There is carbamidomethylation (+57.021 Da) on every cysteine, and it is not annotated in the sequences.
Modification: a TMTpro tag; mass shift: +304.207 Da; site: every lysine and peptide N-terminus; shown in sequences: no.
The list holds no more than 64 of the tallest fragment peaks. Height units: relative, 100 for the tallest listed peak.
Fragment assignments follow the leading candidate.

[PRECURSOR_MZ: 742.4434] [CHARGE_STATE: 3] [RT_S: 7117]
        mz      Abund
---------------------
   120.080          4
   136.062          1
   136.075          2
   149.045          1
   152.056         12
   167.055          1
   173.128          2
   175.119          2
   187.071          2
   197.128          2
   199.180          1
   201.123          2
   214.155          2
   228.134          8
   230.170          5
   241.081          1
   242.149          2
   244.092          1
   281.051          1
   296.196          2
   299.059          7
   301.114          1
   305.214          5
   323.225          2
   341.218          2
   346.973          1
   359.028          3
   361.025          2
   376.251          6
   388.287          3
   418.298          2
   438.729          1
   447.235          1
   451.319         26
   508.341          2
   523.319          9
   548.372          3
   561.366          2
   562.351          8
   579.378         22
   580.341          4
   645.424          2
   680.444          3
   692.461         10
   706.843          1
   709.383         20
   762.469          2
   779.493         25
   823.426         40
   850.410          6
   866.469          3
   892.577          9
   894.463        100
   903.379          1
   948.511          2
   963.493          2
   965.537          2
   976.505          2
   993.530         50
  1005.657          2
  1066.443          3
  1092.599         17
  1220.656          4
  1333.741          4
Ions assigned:
  451.32 y1 +K
  579.38 y2 +Q
  692.46 y3 +L
  779.49 y4 +S
  892.58 y5 +I
  1005.66 y6 +L
  376.25 b1 +A
  523.32 b2 +F
  580.34 b3 +G
  709.38 b4 +E
  823.43 b5 +N
  894.46 b6 +A
  993.53 b7 +V
  1092.60 b8 +V
  1220.66 b9 +Q
  1333.74 b10 +L
  561.37 y2-H2O
  562.35 y2-NH3
  762.47 y4-NH3
  976.51 b7-NH3
  866.47 a6
  965.54 a7
  173.13 int. IS-CO
  187.07 int. GE
  201.12 int. IS
  214.16 int. QL-CO
  228.13 int. VQ
  242.15 int. QL
  244.09 int. EN
  301.11 int. GEN
  341.22 int. VQL
  120.08 immonium F
  305.21 intact tag
ID: AFGENAVVQLISLQK, probability 99%
PTMs: only the fixed ones
Theoretical neutral mass: 2224.3076 Da
Precursor error: +0.3 ppm
Cleavages seen: 14 of 14
Species: Mus musculus
Stretches of unproven order: none

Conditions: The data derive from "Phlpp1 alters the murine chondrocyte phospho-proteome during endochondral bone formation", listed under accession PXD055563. The material is from Mus musculus. Protease used: trypsin. The instrument used was Orbitrap Fusion Lumos.